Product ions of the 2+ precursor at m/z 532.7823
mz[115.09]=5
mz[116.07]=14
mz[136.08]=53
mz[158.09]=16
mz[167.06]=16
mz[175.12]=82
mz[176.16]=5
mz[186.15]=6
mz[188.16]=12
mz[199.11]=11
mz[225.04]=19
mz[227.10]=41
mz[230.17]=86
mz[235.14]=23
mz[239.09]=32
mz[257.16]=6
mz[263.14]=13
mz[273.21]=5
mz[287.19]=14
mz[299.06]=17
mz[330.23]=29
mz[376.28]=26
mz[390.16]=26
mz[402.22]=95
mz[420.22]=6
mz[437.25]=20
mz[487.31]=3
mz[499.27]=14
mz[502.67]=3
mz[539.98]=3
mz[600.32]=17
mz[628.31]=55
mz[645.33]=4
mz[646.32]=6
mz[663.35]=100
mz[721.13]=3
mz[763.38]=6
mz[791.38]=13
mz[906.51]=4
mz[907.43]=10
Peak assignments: [(663.35, "y5"), (402.22, "b2"), (230.17, "tag ion"), (175.12, "y1"), (628.31, "b4"), (136.08, "imm. Y"), (227.10, "int(PE)"), (390.16, "int(PEY)"), (235.14, "int(YV-CO)"), (437.25, "y3"), (600.32, "a4"), (158.09, "y1-NH3"), (499.27, "b3"), (287.19, "b1"), (791.38, "b5"), (263.14, "int(YV)"), (199.11, "int(PE-CO)"), (257.16, "y2-NH3"), (420.22, "y3-NH3"), (646.32, "y5-NH3"), (763.38, "a5"), (645.33, "y5-H2O")]
Match: [+229.1629]-GDPEYVR
How sure: highly likely
Elemental formula: C44[13C]4H74N11[15N]O15
Theoretical neutral mass: 1063.5501 Da
Precursor error: -0.1 ppm
Explained intensity: 77%
Cleavages seen: 6 of 6
Observed mass: 1063.550 Da

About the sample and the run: Enzyme used for proteolysis: trypsin. Acquired on Q Exactive with HCD.